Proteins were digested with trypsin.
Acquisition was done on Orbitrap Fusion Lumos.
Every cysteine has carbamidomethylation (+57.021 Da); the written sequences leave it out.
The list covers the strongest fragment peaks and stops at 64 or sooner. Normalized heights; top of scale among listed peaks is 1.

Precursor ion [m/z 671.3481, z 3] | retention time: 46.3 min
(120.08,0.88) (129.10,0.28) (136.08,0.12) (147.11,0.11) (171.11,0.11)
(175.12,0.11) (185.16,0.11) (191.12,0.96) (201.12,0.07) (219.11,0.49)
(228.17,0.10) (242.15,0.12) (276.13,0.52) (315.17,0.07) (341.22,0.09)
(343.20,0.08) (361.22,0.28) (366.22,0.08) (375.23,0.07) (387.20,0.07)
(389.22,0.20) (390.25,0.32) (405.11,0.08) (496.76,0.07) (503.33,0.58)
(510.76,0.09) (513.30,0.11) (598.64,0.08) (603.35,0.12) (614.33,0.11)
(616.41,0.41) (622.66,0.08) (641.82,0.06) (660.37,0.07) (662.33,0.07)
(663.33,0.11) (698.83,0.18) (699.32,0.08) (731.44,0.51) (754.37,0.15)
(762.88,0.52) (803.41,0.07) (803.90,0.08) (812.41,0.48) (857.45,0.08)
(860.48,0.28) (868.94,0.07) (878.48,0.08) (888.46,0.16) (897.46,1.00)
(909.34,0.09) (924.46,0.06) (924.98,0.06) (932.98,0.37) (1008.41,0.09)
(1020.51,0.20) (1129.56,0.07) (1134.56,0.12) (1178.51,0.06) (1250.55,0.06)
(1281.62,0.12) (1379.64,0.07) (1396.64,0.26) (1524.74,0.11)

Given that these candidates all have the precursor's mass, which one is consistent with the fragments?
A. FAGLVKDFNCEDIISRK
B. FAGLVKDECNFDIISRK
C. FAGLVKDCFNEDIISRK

The peptide is FAGLVKDFNCEDIISRK (A).

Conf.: almost certain, 99%
Peak annotations:
- y1, 147.11
- y3, 390.25
- y4, 503.33
- y5, 616.41
- y6, 731.44
- y6++, 366.22
- y7, 860.48
- y8, 1020.51
- y8++, 510.76
- y9, 1134.56
- y10, 1281.62
- y11++, 698.83
- y12, 1524.74
- y12++, 762.88
- y13++, 812.41
- y15++, 897.46
- y15+++, 598.64
- y16++, 932.98
- b2, 219.11
- b3, 276.13
- b4, 389.22
- b8, 878.48
- b9++, 496.76
- y1-H2O, 129.10
- y12-NH3++, 754.37
- y13-H2O++, 803.41
- y13-NH3++, 803.90
- y15-H2O++, 888.46
- b16-H2O++, 924.46
- a2, 191.12
- a4, 361.22
- internal GL, 171.11
- internal IS, 201.12
- internal VK, 228.17
- internal AGL, 242.15
- internal AGLV, 341.22
- internal VKD, 343.20
- internal CED, 405.11
- imm. F, 120.08